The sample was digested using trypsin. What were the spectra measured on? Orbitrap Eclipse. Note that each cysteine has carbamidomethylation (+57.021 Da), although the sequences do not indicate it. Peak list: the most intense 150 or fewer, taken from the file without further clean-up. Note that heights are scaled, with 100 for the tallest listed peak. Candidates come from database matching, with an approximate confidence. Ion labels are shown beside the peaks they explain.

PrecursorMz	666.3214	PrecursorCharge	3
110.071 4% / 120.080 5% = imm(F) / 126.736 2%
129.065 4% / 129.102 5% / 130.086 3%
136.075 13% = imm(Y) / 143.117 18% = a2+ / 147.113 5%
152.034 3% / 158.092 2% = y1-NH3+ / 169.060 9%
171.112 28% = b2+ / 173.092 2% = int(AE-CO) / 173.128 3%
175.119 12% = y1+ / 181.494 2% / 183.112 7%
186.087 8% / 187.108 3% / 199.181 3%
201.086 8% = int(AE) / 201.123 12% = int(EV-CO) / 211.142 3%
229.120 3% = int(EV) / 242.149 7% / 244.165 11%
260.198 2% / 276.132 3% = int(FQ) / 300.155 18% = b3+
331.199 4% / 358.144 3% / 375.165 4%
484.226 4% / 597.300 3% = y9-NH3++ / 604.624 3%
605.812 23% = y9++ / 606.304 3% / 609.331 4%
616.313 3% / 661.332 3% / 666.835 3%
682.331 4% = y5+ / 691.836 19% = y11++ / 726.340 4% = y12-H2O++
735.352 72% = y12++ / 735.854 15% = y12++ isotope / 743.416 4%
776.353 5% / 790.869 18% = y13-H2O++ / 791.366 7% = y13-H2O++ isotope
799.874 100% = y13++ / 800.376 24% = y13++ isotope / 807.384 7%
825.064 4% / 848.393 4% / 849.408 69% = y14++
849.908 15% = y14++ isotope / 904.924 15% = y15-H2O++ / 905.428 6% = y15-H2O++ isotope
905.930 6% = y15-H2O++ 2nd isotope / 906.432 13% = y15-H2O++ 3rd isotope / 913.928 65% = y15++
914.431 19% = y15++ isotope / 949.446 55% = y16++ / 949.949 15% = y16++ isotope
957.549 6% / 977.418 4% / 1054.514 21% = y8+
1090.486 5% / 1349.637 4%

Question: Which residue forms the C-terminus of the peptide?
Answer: Arginine (R).

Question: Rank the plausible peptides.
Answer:
* VAEVESGDRPFQCIYAR	confident, 99%

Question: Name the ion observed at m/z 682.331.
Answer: The peak at m/z 682.331 comes from y5+, that is, the last 5 residues (CIYAR), charge 1+.

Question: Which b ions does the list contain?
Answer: b2 and b3.